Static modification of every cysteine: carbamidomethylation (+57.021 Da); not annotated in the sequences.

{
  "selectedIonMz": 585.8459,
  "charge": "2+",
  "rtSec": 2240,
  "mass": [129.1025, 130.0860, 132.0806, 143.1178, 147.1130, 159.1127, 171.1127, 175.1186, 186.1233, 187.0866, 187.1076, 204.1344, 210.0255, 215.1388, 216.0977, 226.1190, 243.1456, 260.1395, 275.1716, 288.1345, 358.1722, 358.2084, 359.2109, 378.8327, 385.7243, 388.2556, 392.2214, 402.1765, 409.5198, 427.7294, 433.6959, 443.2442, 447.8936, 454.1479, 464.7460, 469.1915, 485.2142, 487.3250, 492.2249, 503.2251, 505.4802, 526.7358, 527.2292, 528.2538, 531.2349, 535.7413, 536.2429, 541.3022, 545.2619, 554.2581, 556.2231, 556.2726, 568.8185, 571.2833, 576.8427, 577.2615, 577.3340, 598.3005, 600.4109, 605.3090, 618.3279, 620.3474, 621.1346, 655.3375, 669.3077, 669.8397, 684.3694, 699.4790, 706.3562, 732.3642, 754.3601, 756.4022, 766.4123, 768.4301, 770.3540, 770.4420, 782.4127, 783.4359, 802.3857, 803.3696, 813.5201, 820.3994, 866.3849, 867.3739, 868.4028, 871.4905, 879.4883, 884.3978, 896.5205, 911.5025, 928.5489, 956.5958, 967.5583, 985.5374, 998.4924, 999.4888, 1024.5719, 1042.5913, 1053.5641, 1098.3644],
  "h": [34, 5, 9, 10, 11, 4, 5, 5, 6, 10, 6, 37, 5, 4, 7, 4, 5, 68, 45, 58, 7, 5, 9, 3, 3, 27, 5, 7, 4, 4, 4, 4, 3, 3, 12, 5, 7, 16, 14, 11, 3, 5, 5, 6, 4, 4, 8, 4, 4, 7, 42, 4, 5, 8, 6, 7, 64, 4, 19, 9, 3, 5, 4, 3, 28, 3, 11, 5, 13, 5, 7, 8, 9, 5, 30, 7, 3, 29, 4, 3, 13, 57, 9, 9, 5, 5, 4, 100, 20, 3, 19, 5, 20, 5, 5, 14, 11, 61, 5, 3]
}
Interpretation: KNDNVLVIAGK, probability 0.99
PTMs: none | Elemental formula: C51H91N15O16 | Monoisotopic mass: 1169.6768 Da | Protein: Large ribosomal subunit protein uL24 (rplX, Q3ZZL3) | Location: 5-15
Marked peaks: {"parent-NH3(2+)": 577.3340, "y10": 1042.5913, "y3": 275.1716, "y2": 204.1344, "y1-H2O": 129.1025, "b7": 783.4359, "y4": 388.2556, "b8": 896.5205, "b9": 967.5583, "y6": 600.4109, "y9": 928.5489, "y5": 487.3250, "y8": 813.5201, "y1": 147.1130, "b6": 684.3694, "b10": 1024.5719, "b7-NH3": 766.4123, "b5": 571.2833, "b3": 358.1722, "b5-NH3": 554.2581, "y2-NH3": 187.1076, "y2-H2O": 186.1233, "parent-H2O(2+)": 576.8427, "y1-NH3": 130.0860, "b7(2+)": 392.2214, "b2": 243.1456, "y7": 699.4790, "b2-NH3": 226.1190, "b8-NH3": 879.4883}
Looks chimeric with: TWNTISM(ox)M(ox)R, charge 2, m/z 586.27; its peaks: y1 175.1186, b2 288.1345, b3 402.1765, y3 469.1915, b4 503.2251, y4 556.2231, y5 669.3077, y6 770.3540, y7 884.3978

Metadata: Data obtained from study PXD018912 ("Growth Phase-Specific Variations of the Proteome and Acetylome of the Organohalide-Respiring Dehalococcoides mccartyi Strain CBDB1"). The sample was obtained from Dehalococcoides mccartyi CBDB1. The sample: strain: CBDB1; material: cells; medium: carbonate-buffered synthetic medium with acetate, hydrogen and 1,2,3-trichlorobenzene. The peptides result from digestion with trypsin.